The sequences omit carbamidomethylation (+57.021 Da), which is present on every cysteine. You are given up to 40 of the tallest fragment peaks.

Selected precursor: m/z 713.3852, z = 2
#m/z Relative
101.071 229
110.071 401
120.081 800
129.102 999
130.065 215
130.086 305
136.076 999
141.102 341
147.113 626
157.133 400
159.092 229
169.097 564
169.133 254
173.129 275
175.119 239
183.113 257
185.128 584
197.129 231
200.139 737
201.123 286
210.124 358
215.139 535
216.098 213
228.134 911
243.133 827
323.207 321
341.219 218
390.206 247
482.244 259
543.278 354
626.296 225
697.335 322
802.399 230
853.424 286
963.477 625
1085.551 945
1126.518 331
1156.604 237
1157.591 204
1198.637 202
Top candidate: QVIPSVYTYVEK
Chance of being right: 90%
Lower-ranked matches: none found
Modifications: none
Chemical formula: C67H104N14O20
Theoretical neutral mass: 1424.7551 Da
Precursor error: +0.5 ppm
Share of listed intensity explained: 44%
Neutral mass: 1424.756 Da
Explained peaks: 129.102 [y1-H2O], 136.076 [Y immonium], 1085.551 [y9], 228.134 [b2], 200.139 [a2], 147.113 [y1], 210.124 [b2-H2O], 543.278 [y9^2], 323.207 [b3-H2O], 130.086 [y1-NH3], 802.399 [y6], 101.071 [a1], 341.219 [b3], 1198.637 [y10]

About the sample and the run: The protease used was trypsin.